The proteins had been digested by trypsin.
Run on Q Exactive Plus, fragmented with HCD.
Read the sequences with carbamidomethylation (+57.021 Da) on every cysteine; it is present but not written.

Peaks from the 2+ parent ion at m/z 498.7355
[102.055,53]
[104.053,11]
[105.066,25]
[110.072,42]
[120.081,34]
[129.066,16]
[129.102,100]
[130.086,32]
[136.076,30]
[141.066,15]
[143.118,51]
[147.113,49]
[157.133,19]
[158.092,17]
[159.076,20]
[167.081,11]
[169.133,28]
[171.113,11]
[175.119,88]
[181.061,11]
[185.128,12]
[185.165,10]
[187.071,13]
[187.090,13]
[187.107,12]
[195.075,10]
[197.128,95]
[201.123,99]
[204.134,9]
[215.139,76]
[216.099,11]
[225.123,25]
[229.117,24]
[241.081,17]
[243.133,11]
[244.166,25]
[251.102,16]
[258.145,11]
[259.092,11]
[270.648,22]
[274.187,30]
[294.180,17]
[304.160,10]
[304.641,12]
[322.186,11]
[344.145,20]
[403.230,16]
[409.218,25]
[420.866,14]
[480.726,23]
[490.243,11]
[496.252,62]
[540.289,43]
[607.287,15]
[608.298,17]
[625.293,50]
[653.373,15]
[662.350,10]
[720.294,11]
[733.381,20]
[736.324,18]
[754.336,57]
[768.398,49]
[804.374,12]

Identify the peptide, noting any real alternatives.
ELEESSFR - confident

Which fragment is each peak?
a1 = 102.055; imm. F = 120.081; y1-17 = 158.092; y1 = 175.119; a2 = 215.139; b2-18 = 225.123; b2 = 243.133; y5-17^2 = 304.641; y2 = 322.186; y3 = 409.218; y4 = 496.252; y5-18 = 607.287; y5 = 625.293; y6-18 = 736.324; y6 = 754.336
Likely co-fragmented peptide: DIDIHEVR/2 at m/z 498.76, with b2 = 229.117; y2 = 274.187; b3 = 344.145; y3 = 403.230; y4 = 540.289; y5 = 653.373; y6 = 768.398